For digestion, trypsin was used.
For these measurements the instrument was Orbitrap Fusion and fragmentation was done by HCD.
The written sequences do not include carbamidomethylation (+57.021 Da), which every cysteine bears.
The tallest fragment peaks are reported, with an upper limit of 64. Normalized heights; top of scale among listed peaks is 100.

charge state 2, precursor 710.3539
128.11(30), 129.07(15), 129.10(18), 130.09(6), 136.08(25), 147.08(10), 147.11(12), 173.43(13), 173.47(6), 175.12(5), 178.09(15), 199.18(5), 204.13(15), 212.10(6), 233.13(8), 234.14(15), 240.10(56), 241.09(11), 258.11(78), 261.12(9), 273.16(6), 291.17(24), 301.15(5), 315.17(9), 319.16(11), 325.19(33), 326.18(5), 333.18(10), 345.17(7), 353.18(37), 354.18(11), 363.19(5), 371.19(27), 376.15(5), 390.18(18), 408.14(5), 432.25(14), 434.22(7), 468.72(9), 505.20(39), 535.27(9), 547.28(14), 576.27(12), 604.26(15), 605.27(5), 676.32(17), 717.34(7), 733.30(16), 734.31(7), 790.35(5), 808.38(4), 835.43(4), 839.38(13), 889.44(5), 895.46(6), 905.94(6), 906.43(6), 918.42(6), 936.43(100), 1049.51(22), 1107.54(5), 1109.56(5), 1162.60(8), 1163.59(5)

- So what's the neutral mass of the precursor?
  1418.693 Da, which is the difference m/z − 1.00728 multiplied by 2.

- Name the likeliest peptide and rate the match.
  EQILPYEDVEGK (very strong)

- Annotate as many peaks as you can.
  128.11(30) [unknown], 129.07(15) [unknown], 129.10(18) [y1-18], 130.09(6) [y1-17], 136.08(25) [imm. Y], 147.08(10) [unknown], 147.11(12) [y1], 173.43(13) [unknown], 173.47(6) [unknown], 175.12(5) [unknown], 178.09(15) [unknown], 199.18(5) [unknown], 204.13(15) [y2], 212.10(6) [unknown], 233.13(8) [int PY-28], 234.14(15) [unknown], 240.10(56) [b2-18], 241.09(11) [b2-17], 258.11(78) [b2], 261.12(9) [int PY], 273.16(6) [unknown], 291.17(24) [unknown], 301.15(5) [unknown], 315.17(9) [y3-18], 319.16(11) [unknown], 325.19(33) [unknown], 326.18(5) [unknown], 333.18(10) [y3], 345.17(7) [unknown], 353.18(37) [b3-18], 354.18(11) [unknown], 363.19(5) [unknown], 371.19(27) [b3], 376.15(5) [unknown], 390.18(18) [unknown], 408.14(5) [int YED], 432.25(14) [y4], 434.22(7) [unknown], 468.72(9) [y8^2+], 505.20(39) [int PYED], 535.27(9) [unknown], 547.28(14) [y5], 576.27(12) [unknown], 604.26(15) [int PYEDV], 605.27(5) [unknown], 676.32(17) [y6], 717.34(7) [unknown], 733.30(16) [int PYEDVE], 734.31(7) [unknown], 790.35(5) [unknown], 808.38(4) [unknown], 835.43(4) [unknown], 839.38(13) [y7], 889.44(5) [unknown], 895.46(6) [unknown], 905.94(6) [unknown], 906.43(6) [unknown], 918.42(6) [y8-18], 936.43(100) [y8], 1049.51(22) [y9], 1107.54(5) [unknown], 1109.56(5) [unknown], 1162.60(8) [y10], 1163.59(5) [unknown]